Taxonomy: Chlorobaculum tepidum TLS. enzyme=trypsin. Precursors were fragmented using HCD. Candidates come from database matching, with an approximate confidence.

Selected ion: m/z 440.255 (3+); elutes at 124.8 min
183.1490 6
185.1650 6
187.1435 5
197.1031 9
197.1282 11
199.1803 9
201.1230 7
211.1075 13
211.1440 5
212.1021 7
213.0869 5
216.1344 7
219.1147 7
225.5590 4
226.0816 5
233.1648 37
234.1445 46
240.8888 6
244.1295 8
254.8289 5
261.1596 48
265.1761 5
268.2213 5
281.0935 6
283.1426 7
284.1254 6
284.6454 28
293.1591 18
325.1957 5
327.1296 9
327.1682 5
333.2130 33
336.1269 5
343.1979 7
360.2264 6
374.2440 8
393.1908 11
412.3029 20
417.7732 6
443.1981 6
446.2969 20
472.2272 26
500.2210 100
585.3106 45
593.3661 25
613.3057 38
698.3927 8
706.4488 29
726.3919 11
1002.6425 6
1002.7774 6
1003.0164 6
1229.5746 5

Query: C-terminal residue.
It is lysine (K).

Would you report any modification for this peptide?
The answer is no.

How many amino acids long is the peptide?
12 residues.

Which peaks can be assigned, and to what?
500.2210,b5
261.1596,internal-LF
234.1445,y2
585.3106,a6
613.3057,b6
233.1648,internal-LF-CO
333.2130,y3
706.4488,y6
472.2272,a5
593.3661,y5
446.2969,y4
726.3919,b7
197.1031,b2-NH3
374.2440,internal-ILF
698.3927,a7
216.1344,y2-H2O
443.1981,b4
360.2264,internal-FIV

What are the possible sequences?
GRDNGILFIVSK
Estimated probability: 99%